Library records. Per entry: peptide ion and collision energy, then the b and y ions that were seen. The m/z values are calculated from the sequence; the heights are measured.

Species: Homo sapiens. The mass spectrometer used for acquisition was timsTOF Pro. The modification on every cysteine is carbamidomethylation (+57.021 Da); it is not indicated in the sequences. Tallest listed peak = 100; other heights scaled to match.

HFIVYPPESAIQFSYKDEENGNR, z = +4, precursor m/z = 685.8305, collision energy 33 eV
285.135[44] = b2
330.679[100] = b5^2
398.219[41] = b3
497.287[47] = b4
589.269[35] = y5
660.350[69] = b5
718.311[48] = y6
743.831[60] = y12^2
757.403[5] = b6
800.374[42] = y13^2
833.338[40] = y7
835.892[41] = y14^2
879.408[55] = y15^2
943.929[61] = y16^2
961.433[52] = y8
992.456[49] = y17^2
1124.497[32] = y9
1141.568[33] = b10

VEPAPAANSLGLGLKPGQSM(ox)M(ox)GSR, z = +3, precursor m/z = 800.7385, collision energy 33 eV
326.171[41] = b3
397.208[36] = b4
491.708[17] = y9^2
494.261[28] = b5
640.808[38] = y12^2
725.861[40] = y14^2
825.919[52] = y16^2
882.940[41] = y17^2
894.486[35] = b19^2
918.459[41] = y18^2
953.977[63] = y19^2
982.408[33] = y9
1002.504[100] = y20^2
1038.022[30] = y21^2
1086.549[26] = y22^2
1280.609[18] = y12

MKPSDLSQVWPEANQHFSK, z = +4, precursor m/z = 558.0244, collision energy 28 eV
260.143[68] = b2
380.189[94] = b7^2
380.690[38] = y6^2
381.213[72] = y3
444.228[18] = b4
518.272[90] = y4
529.257[99] = y9^2
559.254[65] = b5
635.318[68] = b11^2
671.831[74] = y11^2
672.339[36] = b6
759.371[100] = b7
760.374[51] = y6
831.411[55] = y7
856.409[35] = b15^2
960.453[43] = y8
986.498[39] = b9
1057.506[44] = y9

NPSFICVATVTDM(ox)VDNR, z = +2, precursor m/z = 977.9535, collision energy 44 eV
289.162[48] = y2
446.203[35] = b4
559.287[33] = b5
719.318[65] = b6
765.320[52] = y6
866.367[100] = y7
889.424[85] = b8
1066.483[40] = y9
1089.540[35] = b10
1137.521[19] = y10
1236.589[84] = y11
1396.620[32] = y12

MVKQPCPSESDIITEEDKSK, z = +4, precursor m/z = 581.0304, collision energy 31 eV
487.270[88] = b4
584.323[100] = b5
606.309[54] = y5
735.352[76] = y6
744.353[52] = b6
789.381[35] = y14^2
836.400[54] = y7
949.484[63] = y8
1485.708[94] = b13

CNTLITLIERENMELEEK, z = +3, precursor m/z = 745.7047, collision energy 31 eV
275.081[28] = b2
276.155[100] = y2
376.129[38] = b3
405.198[21] = y3
489.213[31] = b4
518.282[28] = y4
647.325[34] = y5
672.353[29] = b11^2
703.344[27] = b6
710.343[39] = y11^2
729.375[40] = b12^2
766.885[26] = y12^2
778.365[15] = y6
816.428[22] = b7
817.409[43] = y13^2
873.951[27] = y14^2
892.408[43] = y7
929.512[21] = b8
930.493[80] = y15^2
981.017[47] = y16^2
1038.038[28] = y17^2
1177.552[22] = y9

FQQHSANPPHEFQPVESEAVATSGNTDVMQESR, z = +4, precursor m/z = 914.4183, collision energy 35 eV
650.293[23] = y5
698.312[45] = y13^2
699.321[34] = b6
749.361[34] = y6
774.853[76] = b13^2
813.364[36] = b7
864.388[38] = y7
872.913[100] = b15^2
910.417[72] = b8
937.434[35] = b16^2
1079.479[48] = y9
1080.990[43] = b19^2
1130.525[57] = b20^2
1136.500[29] = y10
1166.043[52] = b21^2
1223.532[64] = y11

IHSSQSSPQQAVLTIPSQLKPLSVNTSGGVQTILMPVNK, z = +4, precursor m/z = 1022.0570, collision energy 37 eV
261.156[67] = y2
338.182[56] = b3
457.277[59] = y4
458.270[39] = y8^2
522.299[61] = y9^2
540.757[100] = b10^2
576.276[65] = b11^2
588.317[83] = y5
625.810[16] = b12^2
640.305[43] = b6
682.352[40] = b13^2
701.401[43] = y6
727.337[64] = b7
732.876[51] = b14^2
789.418[55] = b15^2
814.486[41] = y7
881.460[71] = b17^2
915.533[14] = y8
1002.031[14] = b19^2
1042.083[49] = y20^2
1043.592[20] = y9
1080.507[38] = b10
1151.544[33] = b11
1206.170[30] = y23^2
1250.612[26] = b12
1254.696[49] = y24^2
1256.703[77] = y12
1311.238[30] = y25^2
1361.762[28] = y26^2
1418.304[41] = y27^2